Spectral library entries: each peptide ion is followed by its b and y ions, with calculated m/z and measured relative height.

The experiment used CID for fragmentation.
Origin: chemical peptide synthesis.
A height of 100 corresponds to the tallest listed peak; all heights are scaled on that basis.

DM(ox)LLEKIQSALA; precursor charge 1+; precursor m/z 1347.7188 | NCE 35
1258.671 [100] <b11>, 859.488 [52] <y8>, 1145.587 [52] <b10>,
987.518 [26] <b8>, 1232.692 [25] <y11>, 1074.550 [15] <b9>,
618.280 [12] <b5>, 730.446 [10] <y7>, 746.375 [9] <b6>,
972.572 [8] <y9>, 489.238 [5] <b4>, 1085.656 [4] <y10>

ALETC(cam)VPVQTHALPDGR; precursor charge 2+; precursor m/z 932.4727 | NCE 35
1190.628 [100] <y11>, 1420.725 [39] <b13>, 444.220 [15] <y4>,
1632.805 [14] <b15>, 1307.641 [12] <b12>, 866.448 [9] <y8>,
557.304 [8] <y5>, 775.891 [8] <y14^2>, 1289.696 [8] <y12>,
628.341 [7] <y6>, 765.400 [7] <y7>, 674.318 [6] <b6>,
994.506 [6] <y9>, 1236.604 [6] <b11>, 840.412 [5] <y15^2>,
595.817 [4] <y11^2>, 1449.727 [3] <y13>, 575.249 [2] <b5>,
645.352 [2] <y12^2>, 725.367 [2] <y13^2>, 998.498 [2] <b9>,
1093.575 [2] <y10>, 1099.545 [2] <b10>, 1550.774 [2] <y14>,
870.439 [1] <b8>, 896.954 [1] <y16^2>

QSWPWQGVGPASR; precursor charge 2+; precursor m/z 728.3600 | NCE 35
1054.543 [100] <y10>, 527.775 [84] <y10^2>, 487.262 [79] <y5>,
620.815 [67] <y11^2>, 643.352 [52] <y7>, 771.411 [22] <y8>,
402.177 [21] <b3>, 430.241 [14] <y4>, 969.458 [13] <b8>,
957.490 [10] <y9>, 586.331 [9] <y6>, 813.368 [7] <b6>,
664.331 [6] <y12^2>, 685.309 [6] <b5>, 1240.622 [6] <y11>,
262.151 [4] <y2>, 1026.479 [4] <b9>, 1194.569 [3] <b11>,
499.230 [2] <b4>, 1281.601 [2] <b12>, 216.098 [1] <b2>,
870.389 [1] <b7>

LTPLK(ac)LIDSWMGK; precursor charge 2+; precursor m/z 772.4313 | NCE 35
665.365 [100] <y11^2>, 608.286 [9] <y5>, 723.313 [8] <y6>,
949.481 [7] <y8>, 1340.728 [7] <b11>, 521.254 [6] <y4>,
335.175 [5] <y3>, 1209.688 [5] <b10>, 595.381 [4] <b5>,
708.465 [4] <b6>, 821.549 [4] <b7>, 1023.608 [4] <b9>,
1119.587 [4] <y9>, 836.397 [3] <y7>, 936.576 [3] <b8>,
1329.724 [3] <y11>, 715.889 [2] <y12^2>, 475.244 [1] <y8^2>,
699.378 [1] <b12^2>, 1397.750 [1] <b12>

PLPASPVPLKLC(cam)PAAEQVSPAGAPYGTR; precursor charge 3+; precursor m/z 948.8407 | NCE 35
976.485 [100] <y10>, 889.453 [86] <y9>, 1190.128 [65] <y23^2>,
1317.689 [60] <y26^2>, 935.019 [51] <b18^2>, 978.535 [49] <b19^2>,
593.304 [30] <y5>, 1075.553 [27] <y11>, 885.485 [25] <b17^2>,
1126.609 [22] <b23^2>, 1092.068 [20] <y21^2>, 1233.644 [19] <y24^2>,
662.387 [18] <b7>, 872.524 [16] <b9>, 721.363 [14] <y7>,
786.394 [12] <y16^2>, 821.455 [10] <b16^2>, 1203.612 [9] <y12>,
466.266 [8] <b5>, 1062.580 [8] <b21^2>, 1273.734 [7] <b12>,
664.341 [6] <y6>, 792.400 [6] <y8>, 1332.654 [6] <y13>,
1403.691 [6] <y14>, 866.410 [5] <y17^2>, 1269.163 [5] <y25^2>,
445.230 [4] <y9^2>, 488.746 [4] <y10^2>, 756.934 [4] <b15^2>,
1571.781 [4] <y16>, 379.234 [3] <b4>, 1091.090 [3] <b22^2>,
1113.703 [3] <b11>, 1256.667 [3] <b25^2>, 602.309 [2] <y12^2>,
702.349 [2] <y14^2>, 922.952 [2] <y18^2>, 986.999 [2] <y19^2>,
1000.619 [2] <b10>, 1027.061 [2] <b20^2>, 1141.602 [2] <y22^2>,
1335.702 [2] <b27^2>, 333.188 [1] <y3>, 637.370 [1] <b12^2>,
1441.824 [1] <b14>, 1512.861 [1] <b15>, 1641.903 [1] <b16>

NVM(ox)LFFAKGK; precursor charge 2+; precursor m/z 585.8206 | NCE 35
957.523 [100] <y8>, 479.265 [69] <y8^2>, 697.403 [65] <y6>,
810.487 [64] <y7>, 550.335 [51] <y5>, 528.799 [46] <y9^2>,
361.154 [38] <b3>, 214.119 [20] <b2>, 403.266 [20] <y4>,
839.412 [20] <b7>, 204.134 [17] <y2>, 474.238 [17] <b4>,
621.307 [16] <b5>, 768.375 [14] <b6>, 332.229 [13] <y3>,
967.507 [5] <b8>, 1024.528 [5] <b9>, 275.671 [3] <y5^2>,
484.257 [3] <b8^2>, 512.768 [2] <b9^2>

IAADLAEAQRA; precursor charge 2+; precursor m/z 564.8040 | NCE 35
520.280 [100] <b10^2>, 555.314 [72] <b6>, 645.331 [29] <y6>,
484.277 [25] <b5>, 574.294 [20] <y5>, 445.252 [16] <y4>,
684.356 [12] <b7>, 944.480 [12] <y9>, 374.215 [9] <y3>,
758.416 [9] <y7>, 883.452 [9] <b9>, 371.193 [8] <b4>,
246.156 [7] <y2>, 472.743 [7] <y9^2>, 508.262 [7] <y10^2>,
755.393 [7] <b8>, 873.442 [6] <y8>, 185.128 [4] <b2>,
256.166 [2] <b3>, 287.651 [2] <y5^2>, 379.711 [2] <y7^2>,
1015.517 [2] <y10>, 437.225 [1] <y8^2>

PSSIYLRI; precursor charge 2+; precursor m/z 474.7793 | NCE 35
564.350 [100] <y4>, 409.232 [88] <b7^2>, 677.434 [76] <y5>,
401.287 [60] <y3>, 385.208 [46] <b4>, 272.124 [33] <b3>,
548.271 [25] <b5>, 817.457 [25] <b7>, 288.203 [18] <y2>,
426.253 [10] <y7^2>, 661.356 [10] <b6>, 339.221 [9] <y5^2>,
185.092 [7] <b2>, 382.737 [5] <y6^2>

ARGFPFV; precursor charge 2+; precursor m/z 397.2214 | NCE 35
676.357 [100] <b6>, 566.297 [59] <y5>, 338.682 [57] <b6^2>,
432.235 [27] <b4>, 362.207 [25] <y3>, 265.155 [12] <y2>,
118.086 [11] <y1>, 228.146 [5] <b2>, 529.288 [4] <b5>,
285.167 [2] <b3>

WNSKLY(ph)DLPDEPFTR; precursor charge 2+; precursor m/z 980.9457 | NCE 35
861.410 [100] <y7>, 649.330 [76] <y5>, 520.288 [56] <y4>,
1100.481 [38] <b8>, 1312.561 [37] <b10>, 830.885 [28] <y13^2>,
1445.635 [24] <y11>, 1089.521 [21] <y9>, 1332.551 [20] <y10>,
1441.604 [19] <b11>, 974.494 [18] <y8>, 764.357 [16] <y6>,
787.369 [15] <y12^2>, 872.370 [15] <b6>, 887.906 [12] <y14^2>,
843.366 [10] <b13^2>, 629.341 [9] <b5>, 987.397 [6] <b7>,
545.264 [5] <y9^2>, 723.321 [5] <y11^2>, 431.209 [4] <y7^2>,
721.305 [4] <b11^2>, 1197.534 [4] <b9>, 516.257 [3] <b4>,
666.779 [3] <y10^2>, 893.890 [3] <b14^2>, 1786.772 [3] <b14>,
388.162 [2] <b3>, 599.271 [2] <b9^2>, 656.784 [2] <b10^2>,
1685.725 [2] <b13>, 301.130 [1] <b2>, 769.832 [1] <b12^2>,
1660.762 [1] <y13>

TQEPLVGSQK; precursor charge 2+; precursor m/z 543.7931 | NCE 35
728.430 [100] <y7>, 857.473 [84] <y8>, 230.114 [46] <b2>,
359.156 [41] <b3>, 419.225 [27] <y4>, 668.361 [17] <b6>,
569.293 [10] <b5>, 518.293 [8] <y5>, 493.269 [5] <y9^2>,
362.203 [3] <y3>, 725.383 [3] <b7>, 429.240 [2] <y8^2>,
631.377 [2] <y6>, 940.473 [2] <b9>

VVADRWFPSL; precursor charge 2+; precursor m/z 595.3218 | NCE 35
874.457 [100] <b7>, 316.187 [48] <y3>, 991.500 [18] <y8>,
529.775 [15] <b9^2>, 486.259 [10] <b8^2>, 727.389 [8] <b6>,
463.255 [7] <y4>, 199.144 [3] <b2>, 219.134 [3] <y2>,
496.253 [3] <y8^2>, 541.309 [3] <b5>, 545.788 [2] <y9^2>,
920.462 [2] <y7>, 649.334 [1] <y5>, 805.436 [1] <y6>,
1058.542 [1] <b9>